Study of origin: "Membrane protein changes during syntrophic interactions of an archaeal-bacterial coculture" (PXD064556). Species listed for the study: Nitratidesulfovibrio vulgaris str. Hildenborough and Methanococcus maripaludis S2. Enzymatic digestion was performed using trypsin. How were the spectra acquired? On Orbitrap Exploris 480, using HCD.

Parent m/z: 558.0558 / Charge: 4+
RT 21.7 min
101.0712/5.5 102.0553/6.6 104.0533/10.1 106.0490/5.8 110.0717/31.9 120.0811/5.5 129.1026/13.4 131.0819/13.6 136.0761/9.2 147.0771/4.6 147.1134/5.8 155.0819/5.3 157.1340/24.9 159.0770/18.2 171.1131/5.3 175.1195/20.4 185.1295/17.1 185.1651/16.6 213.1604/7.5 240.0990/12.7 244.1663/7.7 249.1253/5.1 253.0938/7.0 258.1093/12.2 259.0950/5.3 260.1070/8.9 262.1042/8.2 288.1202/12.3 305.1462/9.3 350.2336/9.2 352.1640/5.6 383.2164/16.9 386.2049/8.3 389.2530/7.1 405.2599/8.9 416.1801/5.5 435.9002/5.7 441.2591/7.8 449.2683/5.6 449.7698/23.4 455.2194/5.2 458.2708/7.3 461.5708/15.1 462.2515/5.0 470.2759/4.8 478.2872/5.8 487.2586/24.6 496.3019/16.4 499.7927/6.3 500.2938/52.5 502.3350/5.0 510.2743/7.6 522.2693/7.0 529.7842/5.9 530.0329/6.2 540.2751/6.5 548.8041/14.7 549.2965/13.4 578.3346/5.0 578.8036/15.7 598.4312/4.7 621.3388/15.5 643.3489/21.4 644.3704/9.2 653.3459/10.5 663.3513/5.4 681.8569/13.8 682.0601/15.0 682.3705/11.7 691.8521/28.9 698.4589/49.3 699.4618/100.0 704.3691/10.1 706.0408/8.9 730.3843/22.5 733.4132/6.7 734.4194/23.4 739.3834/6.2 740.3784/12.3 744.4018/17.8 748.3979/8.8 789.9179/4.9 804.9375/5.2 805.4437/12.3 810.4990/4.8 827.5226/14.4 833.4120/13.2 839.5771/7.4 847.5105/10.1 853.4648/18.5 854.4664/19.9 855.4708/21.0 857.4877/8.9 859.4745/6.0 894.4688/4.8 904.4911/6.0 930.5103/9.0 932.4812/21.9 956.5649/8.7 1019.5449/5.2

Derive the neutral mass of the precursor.
The expression (m/z − 1.00728) × 4 evaluates to 2228.194 Da.

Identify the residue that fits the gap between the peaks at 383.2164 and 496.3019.
Spacing 113.0855 -> leucine or isoleucine (L/I), residue mass 113.0841.

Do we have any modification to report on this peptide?
No reportable modification.

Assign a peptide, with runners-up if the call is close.
LGVDHVILPEHDVATHLAHR (confidence 0.99)

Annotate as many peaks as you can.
{"102.0553": "imm. E", "110.0717": "imm. H", "171.1131": "b(2)", "175.1195": "y(1)", "352.1640": "int. VDH", "383.2164": "y(3)", "386.2049": "y(10) 3+", "461.5708": "y(12) 3+", "478.2872": "y(4)-H2O", "496.3019": "y(4)", "510.2743": "y(9) 2+", "522.2693": "b(5)", "529.7842": "y(19) 4+", "530.0329": "y(19) 4+ 13C", "578.8036": "y(10) 2+", "621.3388": "b(6)", "663.3513": "b(12) 2+", "691.8521": "y(12) 2+", "706.0408": "y(19) 3+", "734.4194": "b(7)", "748.3979": "b(14) 2+", "789.9179": "b(15)-H2O 2+", "804.9375": "y(14) 2+", "805.4437": "y(7)", "847.5105": "b(8)", "854.4664": "y(15) 2+", "1019.5449": "y(9)"}